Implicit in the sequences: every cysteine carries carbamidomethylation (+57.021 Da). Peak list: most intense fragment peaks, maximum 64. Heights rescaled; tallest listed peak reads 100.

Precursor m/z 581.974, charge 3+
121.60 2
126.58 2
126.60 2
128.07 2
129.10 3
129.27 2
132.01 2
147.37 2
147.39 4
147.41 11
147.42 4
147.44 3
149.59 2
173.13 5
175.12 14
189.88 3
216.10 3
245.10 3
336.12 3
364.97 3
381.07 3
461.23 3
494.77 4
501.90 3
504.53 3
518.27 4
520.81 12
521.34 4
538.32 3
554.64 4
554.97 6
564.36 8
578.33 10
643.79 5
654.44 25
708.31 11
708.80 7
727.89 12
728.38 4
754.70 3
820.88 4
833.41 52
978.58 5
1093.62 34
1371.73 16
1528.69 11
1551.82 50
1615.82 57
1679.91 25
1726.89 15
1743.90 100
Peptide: KPM(ox)TDDVTGEPLIRR 90%
Mods: oxidation on M3
Monoisotopic mass: 1742.8985 Da
Bonds covered: 6 of 14
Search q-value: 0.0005
Protein match: Adenylate kinase (LOC113496813, A0A7E5VUG2)
Fragment assignments: y1 at 175.12, y9++ at 520.81, y10++ at 578.33, y5 at 654.44, y12 at 1371.73, y14-CH4SO at 1551.82, y14 at 1615.82, precursor at 1743.90

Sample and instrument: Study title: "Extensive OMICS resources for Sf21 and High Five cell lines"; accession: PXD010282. The study covers Spodoptera frugiperda and Trichoplusia ni. Sample conditions: strain: High Five; material: cells; extract: tryptic peptides, high pH reversed-phase prefractionated; method: MaxQuant Andromeda peak list, HCD FTMS. The peptides come from proteins digested with trypsin. Charge deconvolution was applied to those fragments whose charge was readable.